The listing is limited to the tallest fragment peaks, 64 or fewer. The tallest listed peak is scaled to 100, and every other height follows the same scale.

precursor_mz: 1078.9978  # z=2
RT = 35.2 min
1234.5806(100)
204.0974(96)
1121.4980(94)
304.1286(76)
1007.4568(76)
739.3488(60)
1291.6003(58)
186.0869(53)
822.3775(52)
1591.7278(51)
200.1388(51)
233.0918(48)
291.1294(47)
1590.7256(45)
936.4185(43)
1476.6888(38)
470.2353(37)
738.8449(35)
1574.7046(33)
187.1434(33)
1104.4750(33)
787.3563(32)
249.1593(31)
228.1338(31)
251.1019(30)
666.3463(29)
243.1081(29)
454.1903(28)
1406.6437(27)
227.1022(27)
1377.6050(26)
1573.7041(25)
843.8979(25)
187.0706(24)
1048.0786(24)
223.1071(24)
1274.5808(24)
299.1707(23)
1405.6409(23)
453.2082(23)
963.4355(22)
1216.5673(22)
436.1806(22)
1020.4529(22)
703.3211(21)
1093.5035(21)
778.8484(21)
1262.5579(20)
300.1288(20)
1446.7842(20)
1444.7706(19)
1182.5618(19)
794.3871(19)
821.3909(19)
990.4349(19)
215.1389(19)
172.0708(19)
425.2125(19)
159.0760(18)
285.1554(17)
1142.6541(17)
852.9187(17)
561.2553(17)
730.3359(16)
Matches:
#1 LTGSYYHNANLGNANIYSAN: confident, 99%
Modifications: none
Formula: C94H137N27O32
Share of listed intensity explained: 76%
Backbone bonds with an ion: 13 of 19
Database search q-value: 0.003
Source protein: Porin (Fjoh_1779, A5FJ03)
Cleavage: one end was not made by the enzyme
Stretches of unproven order: L1-T2, G3-H7, A19-N20
Peak annotations:
204.0974  y(2)+
291.1294  y(3)+
454.1903  y(4)+
215.1389  b(2)+
822.3775  b(7)+
936.4185  b(8)+
1007.4568  b(9)+
1121.4980  b(10)+
561.2553  b(10)++
1234.5806  b(11)+
1291.6003  b(12)+
1405.6409  b(13)+
703.3211  b(13)++
1476.6888  b(14)+
738.8449  b(14)++
1590.7256  b(15)+
186.0869  y(2)-H2O+
187.0706  y(2)-NH3+
436.1806  y(4)-H2O+
990.4349  b(9)-NH3+
1104.4750  b(10)-NH3+
1216.5673  b(11)-H2O+
1274.5808  b(12)-NH3+
730.3359  b(14)-NH3++
1573.7041  b(15)-NH3+
787.3563  b(15)-NH3++
843.8979  b(16)-NH3++
187.1434  a(2)+
1093.5035  a(10)+
159.0760  int. TG
172.0708  int. GN
200.1388  int. NL-CO
223.1071  int. SY-CO
228.1338  int. NL
233.0918  int. SY-H2O
243.1081  int. GNA
251.1019  int. SY
285.1554  int. NLG
299.1707  int. ANL
300.1288  int. NAN
739.3488  b(14)++ 13C
1406.6437  b(13)+ 13C
1574.7046  b(15)-NH3+ 13C
1591.7278  b(15)+ 13C

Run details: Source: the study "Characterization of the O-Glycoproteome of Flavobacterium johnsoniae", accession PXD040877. The material is from Flavobacterium johnsoniae UW101. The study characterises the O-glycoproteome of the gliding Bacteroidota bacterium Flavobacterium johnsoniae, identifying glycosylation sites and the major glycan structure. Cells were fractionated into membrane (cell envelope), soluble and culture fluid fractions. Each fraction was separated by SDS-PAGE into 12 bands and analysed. Experimental condition: strain: UW101; extract: SDS-PAGE gel bands, trypsin digest. For digestion, trypsin was used. Spectra were acquired on Orbitrap Fusion Lumos.